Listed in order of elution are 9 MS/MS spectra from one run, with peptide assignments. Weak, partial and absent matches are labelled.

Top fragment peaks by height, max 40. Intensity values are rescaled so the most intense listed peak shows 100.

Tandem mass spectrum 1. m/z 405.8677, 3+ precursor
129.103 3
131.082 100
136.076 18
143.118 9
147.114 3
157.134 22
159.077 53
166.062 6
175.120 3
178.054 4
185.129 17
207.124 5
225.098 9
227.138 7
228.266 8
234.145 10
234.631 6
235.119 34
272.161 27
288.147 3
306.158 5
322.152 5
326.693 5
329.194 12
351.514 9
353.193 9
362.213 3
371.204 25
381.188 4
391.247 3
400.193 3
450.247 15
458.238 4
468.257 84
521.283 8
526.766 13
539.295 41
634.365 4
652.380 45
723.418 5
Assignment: YHRVESDGPR
Chance of being right: 60%
Not ruled out: none of these (40%)
Assigned peaks: Imm-Y = 136.08, y1 = 175.12, y3 = 329.19, y9(3+) = 351.51, prec-NH3(3+) = 400.19, y8(2+) = 458.24, y9(2+) = 526.77
Probable second peptide in the scan: SALAPHSK, charge 2, m/z 405.73; its peaks: y1 = 147.11, b2 = 159.08, y2 = 234.15, b3 = 272.16, y3 = 371.20, y4 = 468.26, y5 = 539.30, y6 = 652.38, y7 = 723.42

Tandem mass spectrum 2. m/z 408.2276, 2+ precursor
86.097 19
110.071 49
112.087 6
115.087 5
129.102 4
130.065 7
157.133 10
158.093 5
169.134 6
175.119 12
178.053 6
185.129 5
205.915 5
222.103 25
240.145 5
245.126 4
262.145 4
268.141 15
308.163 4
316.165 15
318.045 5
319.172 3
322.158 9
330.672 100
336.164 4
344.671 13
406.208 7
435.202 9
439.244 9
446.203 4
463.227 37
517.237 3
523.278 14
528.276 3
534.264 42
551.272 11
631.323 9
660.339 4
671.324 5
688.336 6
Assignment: LAPVC[Carbamidomethyl]QK
Chance of being right: 35%
Not ruled out: none of these (65%)
Assigned peaks: Imm-L/I = 86.10, y1-H2O = 129.10, a2 = 157.13, b2 = 185.13, y5(2+) = 316.17, y3 = 435.20, y5 = 631.32

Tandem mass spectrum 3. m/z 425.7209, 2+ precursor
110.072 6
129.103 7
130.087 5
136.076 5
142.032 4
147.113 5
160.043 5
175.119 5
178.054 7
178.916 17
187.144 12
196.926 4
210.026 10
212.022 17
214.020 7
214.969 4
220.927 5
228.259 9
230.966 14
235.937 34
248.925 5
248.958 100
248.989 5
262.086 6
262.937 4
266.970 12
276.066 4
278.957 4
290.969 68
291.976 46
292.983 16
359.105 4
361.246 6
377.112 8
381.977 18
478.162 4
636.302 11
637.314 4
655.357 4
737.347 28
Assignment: ITC[Carbamidomethyl]DTLK
Chance of being right: 75%
Not ruled out: none of these (25%)
Assigned peaks: y1-H2O = 129.10, y1-NH3 = 130.09, y1 = 147.11, a2 = 187.14, y3 = 361.25, y5 = 636.30, y6 = 737.35

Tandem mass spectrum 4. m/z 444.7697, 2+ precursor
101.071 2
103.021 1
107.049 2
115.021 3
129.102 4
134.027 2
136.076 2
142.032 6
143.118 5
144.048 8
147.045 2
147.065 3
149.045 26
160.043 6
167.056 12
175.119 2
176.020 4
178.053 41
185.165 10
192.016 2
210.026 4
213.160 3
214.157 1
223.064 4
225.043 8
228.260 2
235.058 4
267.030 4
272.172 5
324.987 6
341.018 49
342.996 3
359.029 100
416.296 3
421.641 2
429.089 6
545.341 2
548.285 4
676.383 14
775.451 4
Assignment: IVMELRK
Chance of being right: 80%
Not ruled out: none of these (20%)
Assigned peaks: y1-H2O = 129.10, a2 = 185.17, b2 = 213.16, y3 = 416.30, y4 = 545.34, y5 = 676.38, y6 = 775.45

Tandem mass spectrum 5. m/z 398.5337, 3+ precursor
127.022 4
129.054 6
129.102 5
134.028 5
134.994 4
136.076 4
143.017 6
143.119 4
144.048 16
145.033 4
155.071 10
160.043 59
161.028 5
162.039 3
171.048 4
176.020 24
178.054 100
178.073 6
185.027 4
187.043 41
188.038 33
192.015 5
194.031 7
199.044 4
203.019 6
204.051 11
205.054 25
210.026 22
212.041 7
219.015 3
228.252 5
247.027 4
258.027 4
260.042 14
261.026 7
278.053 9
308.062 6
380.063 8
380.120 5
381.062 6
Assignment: unknown

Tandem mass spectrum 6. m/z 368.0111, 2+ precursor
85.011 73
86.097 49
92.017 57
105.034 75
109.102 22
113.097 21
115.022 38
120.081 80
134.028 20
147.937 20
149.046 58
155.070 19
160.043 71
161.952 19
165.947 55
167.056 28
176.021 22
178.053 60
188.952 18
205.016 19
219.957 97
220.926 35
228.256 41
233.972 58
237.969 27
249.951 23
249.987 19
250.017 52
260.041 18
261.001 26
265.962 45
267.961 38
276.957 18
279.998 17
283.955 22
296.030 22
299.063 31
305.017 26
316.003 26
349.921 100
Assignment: no confident match

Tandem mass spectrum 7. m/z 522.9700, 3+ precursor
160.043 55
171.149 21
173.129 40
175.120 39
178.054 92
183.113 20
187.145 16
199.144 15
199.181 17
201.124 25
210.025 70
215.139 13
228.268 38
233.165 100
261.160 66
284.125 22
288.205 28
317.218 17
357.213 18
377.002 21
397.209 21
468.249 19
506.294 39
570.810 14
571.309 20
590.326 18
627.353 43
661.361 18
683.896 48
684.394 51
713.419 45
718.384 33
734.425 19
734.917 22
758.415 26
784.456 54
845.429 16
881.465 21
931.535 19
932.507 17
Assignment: VTLLEIPNRNEIR
Chance of being right: 98%
Mods: none
Chemical formula: C68H119N21O21
Intensity explained: 30%
Cleavages seen: 7 of 12
Assigned peaks: a2 = 173.13, y1 = 175.12, b2-H2O = 183.11, b2 = 201.12, y2 = 288.21, y8(2+) = 506.29, y9(2+) = 570.81, y10(2+) = 627.35, y11(2+) = 683.90, y11(2+) 13C = 684.39, y12(2+) = 734.43, y7-NH3 = 881.47

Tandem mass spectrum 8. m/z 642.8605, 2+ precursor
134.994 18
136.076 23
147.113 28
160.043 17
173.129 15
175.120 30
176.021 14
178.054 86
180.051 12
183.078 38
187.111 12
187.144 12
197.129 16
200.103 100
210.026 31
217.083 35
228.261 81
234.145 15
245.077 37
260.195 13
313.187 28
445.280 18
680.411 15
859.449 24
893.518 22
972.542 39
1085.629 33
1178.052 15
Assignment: AQLIDDALNLAK
Chance of being right: 90%
Mods: none
Chemical formula: C56H97N15O19
Intensity explained: 37%
Cleavages seen: 5 of 11
Assigned peaks: y1 = 147.11, b2-NH3 = 183.08, b2 = 200.10, b3 = 313.19, y4 = 445.28, y8 = 859.45, y9 = 972.54, y10 = 1085.63

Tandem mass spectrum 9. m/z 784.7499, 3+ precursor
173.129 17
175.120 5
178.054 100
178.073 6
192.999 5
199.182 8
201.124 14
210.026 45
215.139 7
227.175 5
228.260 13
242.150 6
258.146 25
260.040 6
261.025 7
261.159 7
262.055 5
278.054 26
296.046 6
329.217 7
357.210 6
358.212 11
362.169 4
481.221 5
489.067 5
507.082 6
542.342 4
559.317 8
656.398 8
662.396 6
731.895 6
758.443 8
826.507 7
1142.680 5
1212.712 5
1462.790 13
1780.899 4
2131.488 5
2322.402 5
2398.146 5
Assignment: SLGVLFSADPTETYLLVTSPNK
Chance of being right: 90%
Mods: none
Chemical formula: C107H170N24O35
Intensity explained: 27%
Cleavages seen: 7 of 21
Assigned peaks: a2 = 173.13, b2 = 201.12, b3 = 258.15, y2 = 261.16, a4 = 329.22, b4 = 357.21, y3 = 358.21, y10-H2O(2+) = 559.32, y13(2+) = 731.90, y7 = 758.44, y13 = 1462.79

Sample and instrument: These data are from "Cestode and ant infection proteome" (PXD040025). Taxon: Temnothorax nylanderi. Digested with trypsin. For these measurements the instrument was Q Exactive HF and fragmentation was done by HCD.